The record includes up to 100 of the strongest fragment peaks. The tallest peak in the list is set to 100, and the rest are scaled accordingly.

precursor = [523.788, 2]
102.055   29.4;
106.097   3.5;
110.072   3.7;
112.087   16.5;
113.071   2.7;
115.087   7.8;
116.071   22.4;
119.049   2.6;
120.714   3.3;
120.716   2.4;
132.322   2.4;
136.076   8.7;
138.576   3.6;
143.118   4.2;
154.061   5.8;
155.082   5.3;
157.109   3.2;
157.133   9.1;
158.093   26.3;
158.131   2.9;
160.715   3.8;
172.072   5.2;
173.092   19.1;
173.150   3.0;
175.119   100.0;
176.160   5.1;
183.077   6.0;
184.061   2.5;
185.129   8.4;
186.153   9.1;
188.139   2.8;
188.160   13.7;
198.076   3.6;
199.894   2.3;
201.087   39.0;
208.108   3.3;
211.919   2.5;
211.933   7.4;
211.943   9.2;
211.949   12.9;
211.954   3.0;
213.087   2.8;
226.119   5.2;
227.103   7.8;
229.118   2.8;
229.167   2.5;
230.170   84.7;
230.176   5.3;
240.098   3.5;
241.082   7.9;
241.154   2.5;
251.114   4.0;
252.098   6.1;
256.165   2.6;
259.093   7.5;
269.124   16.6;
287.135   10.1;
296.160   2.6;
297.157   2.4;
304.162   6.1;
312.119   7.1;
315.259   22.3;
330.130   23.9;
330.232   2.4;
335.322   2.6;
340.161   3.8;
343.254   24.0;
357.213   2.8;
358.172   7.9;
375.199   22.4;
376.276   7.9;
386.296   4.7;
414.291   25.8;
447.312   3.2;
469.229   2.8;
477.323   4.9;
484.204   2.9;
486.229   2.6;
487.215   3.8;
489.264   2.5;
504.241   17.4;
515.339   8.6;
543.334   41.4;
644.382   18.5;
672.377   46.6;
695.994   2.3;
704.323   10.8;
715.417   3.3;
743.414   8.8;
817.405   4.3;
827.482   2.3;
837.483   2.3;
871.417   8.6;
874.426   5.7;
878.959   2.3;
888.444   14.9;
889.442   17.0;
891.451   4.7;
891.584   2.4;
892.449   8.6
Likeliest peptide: (+229.16)-AIEEAER
Confidence in the match: 75%
Alternative assignments: (+229.16)-IAEEAER (confidence 15%)
Peak annotations under the best match: 102.055 is immonium E | 112.087 is immonium R-17 | 157.109 is y1-18 | 158.093 is y1-17 | 175.119 is y1 | 230.170 is whole tag | 287.135 is y2-17 | 304.162 is y2 | 312.119 is int EEA-18 | 330.130 is int EEA | 358.172 is y3-17 | 375.199 is y3 | 386.296 is a2 | 414.291 is b2 | 486.229 is y4-18 | 487.215 is y4-17 | 504.241 is y4 | 515.339 is a3 | 543.334 is b3 | 644.382 is a4 | 672.377 is b4 | 715.417 is a5 | 743.414 is b5

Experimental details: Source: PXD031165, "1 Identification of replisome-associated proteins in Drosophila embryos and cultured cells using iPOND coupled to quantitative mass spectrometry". This one is from Drosophila melanogaster. The sample: material: whole embryos; time: 3-5 h after egg laying (post-MZT); extract: iPOND streptavidin pull-down of EdU-labelled nascent chromatin; multiplexed conditions: EdU pulse and thymidine chase replicates. Enzyme used for proteolysis: trypsin. Ion dissociation was performed by HCD.